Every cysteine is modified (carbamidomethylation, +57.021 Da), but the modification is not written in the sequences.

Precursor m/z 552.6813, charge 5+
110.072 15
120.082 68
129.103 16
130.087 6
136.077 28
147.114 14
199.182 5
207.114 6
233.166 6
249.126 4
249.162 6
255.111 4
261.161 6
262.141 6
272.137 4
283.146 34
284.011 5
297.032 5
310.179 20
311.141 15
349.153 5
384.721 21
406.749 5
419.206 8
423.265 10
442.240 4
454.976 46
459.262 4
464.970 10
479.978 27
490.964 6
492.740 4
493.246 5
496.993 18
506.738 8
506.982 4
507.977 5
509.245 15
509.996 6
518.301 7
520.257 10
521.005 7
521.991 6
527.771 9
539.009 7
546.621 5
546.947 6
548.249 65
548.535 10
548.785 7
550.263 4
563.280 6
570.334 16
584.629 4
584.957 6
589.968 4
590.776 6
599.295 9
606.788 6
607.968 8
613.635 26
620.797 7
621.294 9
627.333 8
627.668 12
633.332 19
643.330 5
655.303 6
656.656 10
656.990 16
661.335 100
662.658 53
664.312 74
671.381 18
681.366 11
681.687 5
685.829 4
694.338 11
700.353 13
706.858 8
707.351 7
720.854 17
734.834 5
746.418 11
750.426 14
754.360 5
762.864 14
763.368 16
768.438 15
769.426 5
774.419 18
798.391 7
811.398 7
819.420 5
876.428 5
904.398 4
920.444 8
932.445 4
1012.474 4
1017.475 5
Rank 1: DRFELIFSNLHFADNGHLDQKDK
Match confidence: 99%
Close rivals: none
Modifications: none
Protein: PiggyBac transposable element-derived protein 1 (PGBD1, Q96JS3)
Position in protein: 496-518
Organism: Homo sapiens
Matched peaks:
147.11 y1
262.14 y2
518.30 y4
442.24 y7++
527.77 y9++
620.80 y11++
694.34 y12++
762.86 y13++
876.43 y15++
584.63 y15+++
613.64 y16+++
662.66 y17+++
700.35 y18+++
272.14 b2
419.21 b3
548.25 b4
661.34 b5
774.42 b6
129.10 y1-H2O
130.09 y1-NH3
685.83 y12-NH3++
754.36 y13-NH3++
255.11 b2-NH3
643.33 b5-H2O
520.26 a4
349.15 FSN internal
110.07 Imm-H
120.08 Imm-F
621.29 y11++ iso1
763.37 y13++ iso1

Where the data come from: The sample is from Homo sapiens. Digestion of the proteins employed trypsin. Fragmented by HCD.